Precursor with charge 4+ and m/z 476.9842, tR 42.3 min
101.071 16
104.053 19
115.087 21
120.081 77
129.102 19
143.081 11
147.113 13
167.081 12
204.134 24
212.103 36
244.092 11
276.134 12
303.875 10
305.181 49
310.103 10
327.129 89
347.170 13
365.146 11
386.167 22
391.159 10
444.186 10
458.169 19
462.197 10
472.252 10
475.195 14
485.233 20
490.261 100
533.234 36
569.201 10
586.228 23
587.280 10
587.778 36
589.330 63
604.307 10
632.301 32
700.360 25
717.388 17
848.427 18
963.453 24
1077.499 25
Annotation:
101.071,imm. Q
104.053,imm. M
115.087,a(2)
120.081,imm. F
129.102,y(1)-H2O
143.081,b(2)
147.113,y(1)
204.134,y(2)
212.103,int(PN)
244.092,int(DAG)
276.134,int(AGF)
305.181,y(3)
327.129,int(PND)
391.159,int(DAGF)
458.169,int(PNDM)
472.252,y(5)-H2O
485.233,b(6)
490.261,y(5)
586.228,int(PNDMQ)
587.778,y(11)²⁺
589.330,y(6)
604.307,a(7)
632.301,b(7)
700.360,y(7)-NH3
717.388,y(7)
848.427,y(8)
963.453,y(9)
1077.499,y(10)
Proposed sequence: AAVDAGFVPNDMQVGQTGK
Assignment confidence: firm, 99%
PTMs: none; Monoisotopic mass: 1903.9098 Da; Mass error: -1.1 ppm; Backbone bonds with an ion: 13 of 18; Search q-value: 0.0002; Species: Homo sapiens; Order not shown by the fragments: V3-G6, G15-Q16

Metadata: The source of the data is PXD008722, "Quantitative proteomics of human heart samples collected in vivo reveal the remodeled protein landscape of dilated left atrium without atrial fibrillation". The analysed material came from Homo sapiens. The sample: material: right atrium biopsy; clinical group: mitral valve regurgitation; fraction: 9. enzyme=trypsin. Spectra were acquired by HCD fragmentation; the instrument was Q Exactive.